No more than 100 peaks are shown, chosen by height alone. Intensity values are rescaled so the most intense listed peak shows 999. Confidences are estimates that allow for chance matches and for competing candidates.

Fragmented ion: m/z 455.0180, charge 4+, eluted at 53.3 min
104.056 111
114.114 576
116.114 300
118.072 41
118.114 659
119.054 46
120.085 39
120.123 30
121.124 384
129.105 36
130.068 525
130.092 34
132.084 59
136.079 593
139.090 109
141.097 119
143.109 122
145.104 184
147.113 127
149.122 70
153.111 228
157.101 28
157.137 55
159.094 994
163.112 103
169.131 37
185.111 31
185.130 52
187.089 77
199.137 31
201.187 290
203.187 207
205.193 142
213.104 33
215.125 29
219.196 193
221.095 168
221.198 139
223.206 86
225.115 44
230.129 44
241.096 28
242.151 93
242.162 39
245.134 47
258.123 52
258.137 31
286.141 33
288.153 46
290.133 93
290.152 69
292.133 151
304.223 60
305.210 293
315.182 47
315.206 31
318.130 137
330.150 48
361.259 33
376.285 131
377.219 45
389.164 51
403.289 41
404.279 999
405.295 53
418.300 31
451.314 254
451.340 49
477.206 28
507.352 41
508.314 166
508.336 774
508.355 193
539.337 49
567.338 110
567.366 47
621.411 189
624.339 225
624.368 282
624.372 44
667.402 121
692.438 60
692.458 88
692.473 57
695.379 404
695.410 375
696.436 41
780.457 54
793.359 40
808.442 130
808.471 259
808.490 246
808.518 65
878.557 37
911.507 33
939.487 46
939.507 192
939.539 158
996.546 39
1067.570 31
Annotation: 451.314: y1; 508.336: y2; 621.411: y3; 692.458: y4; 878.557: y5; 404.279: b1; 567.338: b2; 624.368: b3; 695.410: b4; 808.490: b5; 939.539: b6; 376.285: a1; 242.151: int. GAL; 389.164: int. MWA; 104.056: immonium M; 159.094: immonium W; 305.210: whole tag; 114.114: tag reporter; 116.114: tag reporter; 118.114: tag reporter
Best match: (itraq8)-VYGALMWALGK(itraq8)
Confidence: 0.99
Mods: an iTRAQ 8-plex tag on the N-terminus and an iTRAQ 8-plex tag on K11; Calculated mass: 1816.0531 Da; Error: -5.6 ppm; Backbone bonds with an ion: 10 of 10; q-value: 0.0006; Source protein: EH domain containing 2 (EHD2, A0ABI8ACV1); Observed mass: 1816.043 Da; Residues the ladder does not order: none

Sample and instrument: Derived from Felis catus. Sample conditions: time: 7 days post-infection. enzyme=trypsin. Mass spectrometer used: TripleTOF 5600.